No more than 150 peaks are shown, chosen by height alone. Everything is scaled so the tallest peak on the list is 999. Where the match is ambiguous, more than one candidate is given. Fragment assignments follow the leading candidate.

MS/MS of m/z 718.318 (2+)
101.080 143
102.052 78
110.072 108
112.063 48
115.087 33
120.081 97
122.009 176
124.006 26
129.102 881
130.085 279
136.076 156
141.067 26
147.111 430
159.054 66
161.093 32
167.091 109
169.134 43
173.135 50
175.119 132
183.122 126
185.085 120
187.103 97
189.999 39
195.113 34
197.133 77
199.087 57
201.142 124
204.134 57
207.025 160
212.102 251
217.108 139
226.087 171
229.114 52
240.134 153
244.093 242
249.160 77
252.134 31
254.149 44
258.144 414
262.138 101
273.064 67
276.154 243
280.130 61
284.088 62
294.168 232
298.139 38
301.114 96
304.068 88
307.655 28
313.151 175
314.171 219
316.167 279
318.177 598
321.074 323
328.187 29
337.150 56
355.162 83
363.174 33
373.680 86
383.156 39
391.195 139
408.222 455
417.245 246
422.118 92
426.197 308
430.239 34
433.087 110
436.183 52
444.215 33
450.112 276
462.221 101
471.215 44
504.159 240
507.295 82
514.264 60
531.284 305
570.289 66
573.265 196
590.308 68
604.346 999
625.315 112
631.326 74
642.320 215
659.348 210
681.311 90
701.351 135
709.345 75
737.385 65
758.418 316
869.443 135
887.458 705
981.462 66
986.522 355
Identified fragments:
y1 147.111
y2 204.134
y4 318.177
y5 417.245
y6 531.284
y7 659.348
y8 758.418
y9 887.458
y10 986.522
b2 207.025
b3 321.074
b4 450.112
y1-H2O 129.102
y1-NH3 130.085
y6-NH3 514.264
y7-NH3 642.320
y9-H2O 869.443
b4-NH3 433.087
a1 122.009
a4 422.118
internal GNE 301.114
internal VEV 328.187
Top candidate: C[Methylthio]GNEVEVQNVGGGK [99%]
Mods: methylthio (MMTS) blocking on C1
Formula: C56H94N18O22S2
Calculated monoisotopic mass: 1434.6231 Da
Explained intensity: 41%
Bonds covered: 11 of 13
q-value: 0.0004
Measured neutral mass: 1434.621 Da
Order not shown by the fragments: C1-G2

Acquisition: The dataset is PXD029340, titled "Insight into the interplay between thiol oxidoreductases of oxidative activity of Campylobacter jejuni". Source organism: Campylobacter jejuni subsp. jejuni 81116. Conditions of this sample: strain: 81116; genome: CP000814; material: cells; extract: periplasmic proteins (osmotic shock, TCA precipitation); medium: BHI with 5% fetal bovine serum; time: 16-18 h; setting: microaerobic, 37 °C. Cleavage enzyme: trypsin. Analysis was carried out on Q Exactive.